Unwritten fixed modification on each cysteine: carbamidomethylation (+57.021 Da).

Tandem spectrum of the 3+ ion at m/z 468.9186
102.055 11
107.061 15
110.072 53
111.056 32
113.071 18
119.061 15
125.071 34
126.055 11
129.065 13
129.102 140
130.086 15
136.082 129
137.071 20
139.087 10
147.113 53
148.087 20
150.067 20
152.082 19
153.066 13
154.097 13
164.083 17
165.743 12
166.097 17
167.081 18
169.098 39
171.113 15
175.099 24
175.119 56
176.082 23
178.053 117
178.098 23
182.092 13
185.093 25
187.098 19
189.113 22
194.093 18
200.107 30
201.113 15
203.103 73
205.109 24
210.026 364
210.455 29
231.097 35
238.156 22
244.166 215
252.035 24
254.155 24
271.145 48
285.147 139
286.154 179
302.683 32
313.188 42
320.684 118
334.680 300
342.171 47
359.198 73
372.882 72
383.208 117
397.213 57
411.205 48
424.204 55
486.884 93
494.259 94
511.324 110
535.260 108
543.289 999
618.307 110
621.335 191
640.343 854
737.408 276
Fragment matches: y1 +R 175.12, y5 543.29, y6 +P 640.34, b2 +VA 171.11, b5++ +M[+15.9949]RP 286.15, b6++ +P 334.68, b7++ +P 383.21, int. PS-H2O 167.08, int. PS 185.09
Possible identities: {"VAM[+15.9949]RPPPPPSPSR": 0.98}
Bond coverage: 6 of 12 | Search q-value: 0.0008 | Neutral mass: 1403.734 Da | Residues the ladder does not order: V1-A2, M3-P5, P9-S12

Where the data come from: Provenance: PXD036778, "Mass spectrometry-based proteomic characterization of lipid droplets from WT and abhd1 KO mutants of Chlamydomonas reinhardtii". Organism: Chlamydomonas reinhardtii. Digestion protease: trypsin. Data were collected on Q Exactive HF.